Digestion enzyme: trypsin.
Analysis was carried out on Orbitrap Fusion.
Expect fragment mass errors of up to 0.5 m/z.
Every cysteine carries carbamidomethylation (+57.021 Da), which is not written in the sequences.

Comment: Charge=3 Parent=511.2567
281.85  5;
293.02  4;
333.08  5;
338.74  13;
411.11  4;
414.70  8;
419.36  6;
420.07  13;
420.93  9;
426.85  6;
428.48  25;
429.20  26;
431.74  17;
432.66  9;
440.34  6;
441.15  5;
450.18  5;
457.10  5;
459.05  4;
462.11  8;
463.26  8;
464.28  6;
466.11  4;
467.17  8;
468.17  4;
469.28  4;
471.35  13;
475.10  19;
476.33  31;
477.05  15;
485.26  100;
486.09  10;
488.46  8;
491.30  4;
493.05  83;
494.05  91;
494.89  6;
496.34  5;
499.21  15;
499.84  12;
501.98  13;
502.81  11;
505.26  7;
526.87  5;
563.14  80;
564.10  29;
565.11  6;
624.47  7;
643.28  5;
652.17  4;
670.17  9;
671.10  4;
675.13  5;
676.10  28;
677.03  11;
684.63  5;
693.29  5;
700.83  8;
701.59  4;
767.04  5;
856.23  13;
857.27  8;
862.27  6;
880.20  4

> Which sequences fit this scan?
GHFLTNWITEADK - 0.99

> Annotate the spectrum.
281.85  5 ?;
293.02  4 ?;
333.08  5 y3;
338.74  13 y6^2;
411.11  4 ?;
414.70  8 ?;
419.36  6 ?;
420.07  13 ?;
420.93  9 ?;
426.85  6 ?;
428.48  25 ?;
429.20  26 b7^2;
431.74  17 y7^2;
432.66  9 ?;
440.34  6 ?;
441.15  5 ?;
450.18  5 ?;
457.10  5 ?;
459.05  4 ?;
462.11  8 y4;
463.26  8 ?;
464.28  6 ?;
466.11  4 ?;
467.17  8 ?;
468.17  4 ?;
469.28  4 ?;
471.35  13 ?;
475.10  19 ?;
476.33  31 b8-18^2;
477.05  15 ?;
485.26  100 b8^2;
486.09  10 ?;
488.46  8 ?;
491.30  4 ?;
493.05  83 ?;
494.05  91 ?;
494.89  6 ?;
496.34  5 ?;
499.21  15 ?;
499.84  12 ?;
501.98  13 ?;
502.81  11 ?;
505.26  7 ?;
526.87  5 ?;
563.14  80 y5;
564.10  29 y5 M+1;
565.11  6 ?;
624.47  7 ?;
643.28  5 ?;
652.17  4 ?;
670.17  9 b6;
671.10  4 b6 M+1;
675.13  5 ?;
676.10  28 y6;
677.03  11 y6 M+1;
684.63  5 ?;
693.29  5 b12^2;
700.83  8 ?;
701.59  4 ?;
767.04  5 ?;
856.23  13 b7;
857.27  8 b7 M+1;
862.27  6 y7;
880.20  4 ?

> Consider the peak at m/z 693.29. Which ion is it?
At m/z 693.29: b12^2, corresponding to the first 12 residues (GHFLTNWITEAD), charge 2+.

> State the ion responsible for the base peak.
Assignment for m/z 485.26: b8^2, i.e. the first 8 residues (GHFLTNWI), charge 2+.

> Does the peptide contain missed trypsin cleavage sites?
Missed cleavages: none.

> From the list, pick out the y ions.
y3, y4, y5, y6 and y7.